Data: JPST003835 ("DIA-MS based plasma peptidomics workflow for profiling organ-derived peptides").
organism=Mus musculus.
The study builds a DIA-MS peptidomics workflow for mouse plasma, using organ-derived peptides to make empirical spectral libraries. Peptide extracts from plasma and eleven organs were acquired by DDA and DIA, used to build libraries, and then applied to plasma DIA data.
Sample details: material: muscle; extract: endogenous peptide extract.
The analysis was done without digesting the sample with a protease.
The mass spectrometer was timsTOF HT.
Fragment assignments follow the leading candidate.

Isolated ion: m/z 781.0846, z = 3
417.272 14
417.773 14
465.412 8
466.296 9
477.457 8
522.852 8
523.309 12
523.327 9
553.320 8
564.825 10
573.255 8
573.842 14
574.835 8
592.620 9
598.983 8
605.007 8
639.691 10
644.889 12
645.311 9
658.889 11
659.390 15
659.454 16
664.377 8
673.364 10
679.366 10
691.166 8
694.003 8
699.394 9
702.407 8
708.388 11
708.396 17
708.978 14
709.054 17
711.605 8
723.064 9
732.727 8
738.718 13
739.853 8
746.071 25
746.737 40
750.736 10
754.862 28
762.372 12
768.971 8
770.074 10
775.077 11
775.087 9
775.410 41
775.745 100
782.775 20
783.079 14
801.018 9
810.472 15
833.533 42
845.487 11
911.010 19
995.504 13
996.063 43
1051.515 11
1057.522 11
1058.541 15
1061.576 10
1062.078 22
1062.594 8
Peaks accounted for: 754.862 [y_15^2+]; 1057.522 [y_20^2+]; 833.533 [b_7]; 417.272 [b_7^2+]; 523.309 [b_9^2+]; 573.842 [b_10^2+]; 658.889 [b_12^2+]; 702.407 [b_13^2+]; 845.487 [b_16^2+]; 911.010 [b_17^2+]; 996.063 [b_19^2+]; 1061.576 [b_20^2+]; 564.825 [b_10-H2O^2+]; 775.077 [precursor-H2O^3+]; 775.410 [precursor-NH3^3+]; 417.773 [b_7^2+ M+1]; 659.390 [b_12^2+ M+1]; 775.745 [precursor-NH3^3+ M+1]; 1062.078 [b_20^2+ M+1]
Putative peptide: KVLKQVHPDTGISSKAMGIMNS
ID confidence: highly likely
Modifications: none; Mass error: +1.1 ppm; Bonds covered: 10 of 21; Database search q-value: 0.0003; Neutral mass: 2340.232 Da; Order taken from the database: K1-V2, L3-H7, P8-D9, G11-I12, S14-A16, G18-I19, N21-S22